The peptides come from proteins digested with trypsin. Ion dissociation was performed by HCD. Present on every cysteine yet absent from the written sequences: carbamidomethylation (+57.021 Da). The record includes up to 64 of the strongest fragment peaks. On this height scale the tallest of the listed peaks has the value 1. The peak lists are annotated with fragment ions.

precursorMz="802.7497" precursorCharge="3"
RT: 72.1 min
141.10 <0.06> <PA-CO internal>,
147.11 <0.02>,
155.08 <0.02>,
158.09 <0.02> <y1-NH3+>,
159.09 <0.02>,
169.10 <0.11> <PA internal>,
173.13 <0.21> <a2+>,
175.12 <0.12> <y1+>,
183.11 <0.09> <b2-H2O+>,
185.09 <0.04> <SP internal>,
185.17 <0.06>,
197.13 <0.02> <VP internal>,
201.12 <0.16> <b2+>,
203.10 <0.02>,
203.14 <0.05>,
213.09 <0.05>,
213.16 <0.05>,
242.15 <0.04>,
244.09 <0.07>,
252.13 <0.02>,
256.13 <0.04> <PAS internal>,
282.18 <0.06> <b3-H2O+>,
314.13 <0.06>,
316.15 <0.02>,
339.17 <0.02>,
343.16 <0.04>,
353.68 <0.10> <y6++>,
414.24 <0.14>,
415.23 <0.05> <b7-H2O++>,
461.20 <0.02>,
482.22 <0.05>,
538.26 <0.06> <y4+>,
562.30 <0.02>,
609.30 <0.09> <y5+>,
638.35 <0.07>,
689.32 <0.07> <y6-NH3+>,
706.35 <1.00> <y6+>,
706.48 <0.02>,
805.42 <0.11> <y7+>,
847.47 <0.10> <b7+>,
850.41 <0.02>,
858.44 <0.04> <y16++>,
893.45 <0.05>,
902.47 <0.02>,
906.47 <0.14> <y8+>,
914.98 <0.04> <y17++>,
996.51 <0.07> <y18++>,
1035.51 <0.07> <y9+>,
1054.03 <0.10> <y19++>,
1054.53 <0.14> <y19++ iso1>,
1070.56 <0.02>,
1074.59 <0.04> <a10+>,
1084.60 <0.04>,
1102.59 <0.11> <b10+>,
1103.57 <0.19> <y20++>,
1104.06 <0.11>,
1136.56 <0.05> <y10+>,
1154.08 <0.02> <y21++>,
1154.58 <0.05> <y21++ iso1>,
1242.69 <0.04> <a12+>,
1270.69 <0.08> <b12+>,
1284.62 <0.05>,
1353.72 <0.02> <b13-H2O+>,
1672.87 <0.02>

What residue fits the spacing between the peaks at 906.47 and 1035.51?
Subtraction gives 129.04, which matches the residue mass of glutamate (E) (129.04).

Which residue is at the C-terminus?
The residue is arginine (R).

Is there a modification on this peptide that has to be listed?
No, there is none to report.

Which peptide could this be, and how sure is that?
1. VTVDYIRPASPATETVPAFSER	high, 99%

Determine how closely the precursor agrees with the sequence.
From the calculated m/z, 802.7482, an error of +1.9 ppm follows.

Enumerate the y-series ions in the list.
y1, y4, y5, y6, y7, y8, y9, y10, y16, y17, y18, y19, y20 and y21.

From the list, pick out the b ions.
b2, b7, b10 and b12.